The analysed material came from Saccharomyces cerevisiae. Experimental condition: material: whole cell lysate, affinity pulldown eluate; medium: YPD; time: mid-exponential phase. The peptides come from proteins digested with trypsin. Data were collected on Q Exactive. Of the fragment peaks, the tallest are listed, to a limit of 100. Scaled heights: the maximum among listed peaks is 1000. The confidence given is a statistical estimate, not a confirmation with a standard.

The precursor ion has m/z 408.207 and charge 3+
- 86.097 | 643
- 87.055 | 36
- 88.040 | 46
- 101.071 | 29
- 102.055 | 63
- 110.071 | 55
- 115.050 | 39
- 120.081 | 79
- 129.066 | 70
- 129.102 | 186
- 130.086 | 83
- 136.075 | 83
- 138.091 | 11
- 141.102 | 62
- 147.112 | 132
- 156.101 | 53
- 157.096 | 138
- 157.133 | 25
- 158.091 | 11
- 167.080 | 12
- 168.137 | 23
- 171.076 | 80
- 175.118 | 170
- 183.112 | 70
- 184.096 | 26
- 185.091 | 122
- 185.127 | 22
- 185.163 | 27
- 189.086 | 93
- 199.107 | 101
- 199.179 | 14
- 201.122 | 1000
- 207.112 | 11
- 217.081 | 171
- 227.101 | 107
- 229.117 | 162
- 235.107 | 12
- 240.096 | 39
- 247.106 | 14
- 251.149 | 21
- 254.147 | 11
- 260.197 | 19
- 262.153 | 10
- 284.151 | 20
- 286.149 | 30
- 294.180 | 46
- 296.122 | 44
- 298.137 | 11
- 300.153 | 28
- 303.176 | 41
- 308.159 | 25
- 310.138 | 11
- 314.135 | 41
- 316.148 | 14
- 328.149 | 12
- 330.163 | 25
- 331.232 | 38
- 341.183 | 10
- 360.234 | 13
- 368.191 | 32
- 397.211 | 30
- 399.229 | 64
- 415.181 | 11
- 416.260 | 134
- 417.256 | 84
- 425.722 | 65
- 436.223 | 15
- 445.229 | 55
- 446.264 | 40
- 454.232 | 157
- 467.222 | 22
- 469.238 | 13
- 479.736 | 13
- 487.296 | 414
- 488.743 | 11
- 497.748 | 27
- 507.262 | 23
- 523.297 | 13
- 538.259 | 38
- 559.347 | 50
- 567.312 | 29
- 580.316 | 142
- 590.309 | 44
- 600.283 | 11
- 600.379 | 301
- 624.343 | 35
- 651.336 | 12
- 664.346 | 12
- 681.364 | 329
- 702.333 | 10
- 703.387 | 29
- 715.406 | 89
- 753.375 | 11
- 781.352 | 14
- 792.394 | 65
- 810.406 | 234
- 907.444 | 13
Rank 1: DLSPETYK(gg)R (confidence 0.90)
Modifications: a diglycine remnant of ubiquitin on K8 | Molecular formula: C52H83N15O19 | Theoretical neutral mass: 1221.5990 Da | Share of listed intensity explained: 54% | Backbone bonds with an ion: 7 of 8 | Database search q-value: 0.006 | Source protein: Mitofusin FZO1 (FZO1, P38297) | Position in protein: 391-399 | Taxon: Saccharomyces cerevisiae | Order not shown by the fragments: D1-L2
Ions assigned: {"a2": 201.122, "Imm-L/I": 86.097, "y4": 681.364, "y5": 810.406, "y1": 175.118, "b2": 229.117, "y6++": 454.232, "y3": 580.316, "int SP-CO": 157.096, "int SP": 185.091, "int PE": 227.101, "int PE-CO": 199.107, "y2": 417.256, "Imm-Y": 136.075, "y5-H2O": 792.394, "Imm-E": 102.055, "y6-H2O++": 445.229, "a1": 88.040, "int SPE-H2O": 296.122, "int SPE": 314.135, "y7++": 497.748, "b3": 316.148, "int PET": 328.149, "int SP-H2O": 167.080, "int SPET": 415.181, "y7-H2O++": 488.743, "y1-NH3": 158.091, "int PET-H2O": 310.138, "b3-H2O": 298.137, "y4++": 341.183}